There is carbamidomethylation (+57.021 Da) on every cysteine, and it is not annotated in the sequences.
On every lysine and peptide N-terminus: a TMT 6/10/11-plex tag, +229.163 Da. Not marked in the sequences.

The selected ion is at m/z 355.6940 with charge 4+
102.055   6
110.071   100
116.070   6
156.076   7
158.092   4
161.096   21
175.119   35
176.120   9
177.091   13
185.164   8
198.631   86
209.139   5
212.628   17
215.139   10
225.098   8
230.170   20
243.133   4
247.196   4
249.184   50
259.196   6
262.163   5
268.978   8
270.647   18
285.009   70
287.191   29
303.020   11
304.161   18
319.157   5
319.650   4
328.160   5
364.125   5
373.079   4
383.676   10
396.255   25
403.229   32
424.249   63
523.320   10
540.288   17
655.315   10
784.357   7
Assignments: 110.07 [H immonium] | 424.25 [b2] | 175.12 [y1] | 403.23 [y3] | 287.19 [b1] | 396.26 [a2] | 230.17 [intact tag] | 270.65 [y4(2+)] | 304.16 [y2] | 212.63 [b2(2+)] | 540.29 [y4] | 655.32 [y5] | 383.68 [y6-H2O(2+)] | 523.32 [b3] | 215.14 [int(LE-CO)] | 176.12 [y1 M+1] | 784.36 [y6] | 259.20 [a1] | 102.06 [E immonium] | 319.16 [y5-H2O(2+)] | 328.16 [y5(2+)] | 262.16 [b3(2+)] | 158.09 [y1-NH3] | 319.65 [y5-NH3(2+)] | 243.13 [int(LE)]
Call: GHVLEN(+0.98)HVER [confident]
Precursor error: -0.0 ppm; Share of listed intensity explained: 61%; Bond coverage: 9 of 9; Protein match: Inter-alpha-trypsin inhibitor heavy chain H1 (ITIH1, A0ABI8AD18); Residues: 554-563; Stretches of unproven order: none

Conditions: The origin of the sample is Felis catus. Proteolytic enzyme: trypsin. Instrument | Q Exactive.